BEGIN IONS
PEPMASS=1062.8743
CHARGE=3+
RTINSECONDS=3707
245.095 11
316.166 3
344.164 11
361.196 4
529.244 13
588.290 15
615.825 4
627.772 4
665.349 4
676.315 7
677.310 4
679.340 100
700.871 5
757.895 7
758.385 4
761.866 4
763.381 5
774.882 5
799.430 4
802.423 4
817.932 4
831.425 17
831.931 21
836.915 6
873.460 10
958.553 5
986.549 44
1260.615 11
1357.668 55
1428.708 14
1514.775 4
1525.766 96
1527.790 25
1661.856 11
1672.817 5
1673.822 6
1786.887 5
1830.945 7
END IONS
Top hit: RKGMDTLALPM[+15.9949]VANFPAPPTEEASTAIWR
Confidence: probable
Modified residues: oxidation on M11
Monoisotopic mass: 3185.6002 Da
Error: +0.3 ppm
Explained intensity: 89%
Backbone bonds with an ion: 13 of 28
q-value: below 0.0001
From protein: Soluble lytic murein transglycosylase SdpA (sdpA, A0A0H3C7P1)
Location: 277-305
Species: Caulobacter vibrioides
Residues whose order the peaks leave open: R1-D5, T6-L7, P10-M11, P19-I27, W28-R29
Peaks accounted for:
245.095	internal PM[+15.9949]
316.166	internal FPA
344.164	internal PM[+15.9949]V
361.196	y2
529.244	internal PM[+15.9949]VAN
588.290	b5
615.825	b11++
665.349	b12++
676.315	internal PM[+15.9949]VANF
679.340	y12++
700.871	b13++
757.895	b14++
763.381	y14++
802.423	b7
831.425	b15++
831.931	b15++ M+1
836.915	y15++
873.460	b8
958.553	a9
986.549	b9
1260.615	y11
1357.668	y12
1428.708	y13
1514.775	b14
1525.766	y14
1661.856	b15
1672.817	y15
1673.822	y15 M+1
1786.887	y16

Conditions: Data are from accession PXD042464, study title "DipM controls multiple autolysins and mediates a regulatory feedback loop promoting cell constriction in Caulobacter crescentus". Source species: Caulobacter vibrioides. Conditions of this sample: strain: NA1000 derivative; material: cells; extract: anti-FLAG co-immunoprecipitation after formaldehyde crosslinking. Protein cleavage by trypsin. The measurements used Q Exactive Plus as the mass spectrometer and HCD for fragmentation.